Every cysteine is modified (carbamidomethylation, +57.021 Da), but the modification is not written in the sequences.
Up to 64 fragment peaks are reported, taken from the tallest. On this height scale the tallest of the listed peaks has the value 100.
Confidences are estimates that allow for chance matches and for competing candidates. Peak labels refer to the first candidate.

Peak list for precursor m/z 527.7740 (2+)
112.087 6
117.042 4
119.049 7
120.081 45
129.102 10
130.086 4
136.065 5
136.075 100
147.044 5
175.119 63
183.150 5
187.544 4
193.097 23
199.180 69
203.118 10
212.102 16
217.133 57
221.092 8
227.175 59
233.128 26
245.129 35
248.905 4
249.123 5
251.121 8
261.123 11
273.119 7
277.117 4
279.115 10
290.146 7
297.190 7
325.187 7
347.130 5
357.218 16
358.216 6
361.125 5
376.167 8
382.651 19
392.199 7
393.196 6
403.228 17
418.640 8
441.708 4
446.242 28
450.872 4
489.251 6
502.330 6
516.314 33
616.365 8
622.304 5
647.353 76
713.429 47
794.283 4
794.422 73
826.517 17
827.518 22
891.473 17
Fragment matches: imm R-NH3 112.087, imm F 120.081, imm Y 136.075, y1 175.119, internal-LL-CO 199.180, internal-PF-CO 217.133, internal-LL 227.175, a2 233.128, internal-PF 245.129, internal-FM-CO 251.121, b2 261.123, y2-NH3 273.119, internal-FM 279.115, y2 290.146, internal-MLL 358.216, internal-PFM 376.167, internal-FML 392.199, y3 403.228, y7 2+ 446.242, internal-PFML 489.251, y4 516.314, y5 647.353, y6 794.422, y7 891.473
Candidate: YPFMLLDR, 99%
Chemical formula: C50H75N11O12S; Theoretical neutral mass: 1053.5317 Da; Error: +1.6 ppm; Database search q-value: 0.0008; Precursor neutral mass: 1053.533 Da; Order not fixed by the main ion series: none

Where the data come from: enzyme=trypsin. How were the spectra acquired? On Q Exactive, using HCD.